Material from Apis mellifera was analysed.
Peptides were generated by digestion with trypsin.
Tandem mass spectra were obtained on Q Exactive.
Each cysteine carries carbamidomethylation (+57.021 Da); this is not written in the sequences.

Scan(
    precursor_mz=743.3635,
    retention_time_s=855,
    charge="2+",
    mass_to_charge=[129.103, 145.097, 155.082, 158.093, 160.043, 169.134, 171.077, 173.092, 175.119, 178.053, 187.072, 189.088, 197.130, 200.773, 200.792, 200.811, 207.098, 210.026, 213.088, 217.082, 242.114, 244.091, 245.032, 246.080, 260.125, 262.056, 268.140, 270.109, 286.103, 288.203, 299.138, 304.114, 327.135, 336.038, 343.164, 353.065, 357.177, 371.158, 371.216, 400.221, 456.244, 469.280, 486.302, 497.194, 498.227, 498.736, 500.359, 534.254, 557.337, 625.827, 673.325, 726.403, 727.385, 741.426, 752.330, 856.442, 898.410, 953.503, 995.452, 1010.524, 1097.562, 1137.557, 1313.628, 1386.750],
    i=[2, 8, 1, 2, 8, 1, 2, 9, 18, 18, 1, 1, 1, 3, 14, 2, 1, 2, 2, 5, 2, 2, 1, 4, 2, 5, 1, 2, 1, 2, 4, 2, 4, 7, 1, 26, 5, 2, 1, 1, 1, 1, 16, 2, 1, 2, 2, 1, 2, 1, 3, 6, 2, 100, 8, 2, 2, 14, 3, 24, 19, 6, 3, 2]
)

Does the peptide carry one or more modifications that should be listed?
None to report.

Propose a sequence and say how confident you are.
TASESGPDPSAPITR (confidence 99%)

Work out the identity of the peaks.
y7 at 741.426 | y10 at 1010.524 | y11 at 1097.562 | y1 at 175.119 | y4 at 486.302 | y9 at 953.503 | b2 at 173.092 | a2 at 145.097 | int(SE) at 217.082 | y13 at 1313.628 | int(GPD) at 270.109 | int(PD) at 213.088 | b3 at 260.125 | y1-NH3 at 158.093 | int(SES) at 304.114 | b4-H2O at 371.158 | y5 at 557.337 | y8 at 856.442 | b3-H2O at 242.114 | int(SE-CO) at 189.088 | y4-NH3 at 469.280 | int(SES-H2O) at 286.103 | y7++ at 371.216 | b2-H2O at 155.082

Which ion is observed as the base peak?
m/z 741.426 = y7; the last 7 residues (PSAPITR), charge 1+.